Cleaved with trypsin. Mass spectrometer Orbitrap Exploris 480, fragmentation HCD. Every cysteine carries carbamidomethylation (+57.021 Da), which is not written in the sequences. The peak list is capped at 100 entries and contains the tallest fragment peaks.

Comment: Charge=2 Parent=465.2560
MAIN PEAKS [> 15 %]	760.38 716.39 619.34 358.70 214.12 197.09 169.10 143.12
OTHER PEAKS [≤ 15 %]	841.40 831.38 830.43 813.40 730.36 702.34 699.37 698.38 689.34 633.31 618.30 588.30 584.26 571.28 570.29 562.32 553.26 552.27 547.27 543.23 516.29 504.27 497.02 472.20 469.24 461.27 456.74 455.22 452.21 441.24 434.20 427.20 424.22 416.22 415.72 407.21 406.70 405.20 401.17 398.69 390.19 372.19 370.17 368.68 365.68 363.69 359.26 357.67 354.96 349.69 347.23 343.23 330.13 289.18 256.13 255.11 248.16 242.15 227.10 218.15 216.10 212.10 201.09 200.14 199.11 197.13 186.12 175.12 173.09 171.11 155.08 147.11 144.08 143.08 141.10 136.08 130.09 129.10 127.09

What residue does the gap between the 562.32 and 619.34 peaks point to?
The separation is 57.02, consistent with glycine (G) at residue mass 57.02.

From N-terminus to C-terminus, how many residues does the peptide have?
Peptide length = 9 residues.

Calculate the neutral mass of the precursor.
928.497 Da, i.e. (m/z − 1.00728) × 2.

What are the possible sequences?
VNPGTNVTK
Probability correct: 99%

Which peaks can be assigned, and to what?
- internal PG-CO, 127.09
- y1-H2O, 129.10
- y1-NH3, 130.09
- y1, 147.11
- internal PG, 155.08
- a2, 186.12
- b2-NH3, 197.09
- internal NP, 212.10
- b2, 214.12
- internal TN, 216.10
- y2, 248.16
- internal PGT, 256.13
- y3, 347.23
- y7-H2O²⁺, 349.69
- y7²⁺, 358.70
- internal NPGT, 370.17
- internal GTNV, 372.19
- y8-NH3²⁺, 407.21
- y8²⁺, 415.72
- a5, 441.24
- b5-NH3, 452.21
- prec-NH3²⁺, 456.74
- y4, 461.27
- b5, 469.24
- y5, 562.32
- internal PGTNVT, 570.29
- y6, 619.34
- y7-H2O, 698.38
- y7-NH3, 699.37
- y7, 716.39
- y8-NH3, 813.40
- y8, 830.43

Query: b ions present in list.
b2 and b5.

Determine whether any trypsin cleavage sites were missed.
No site was missed.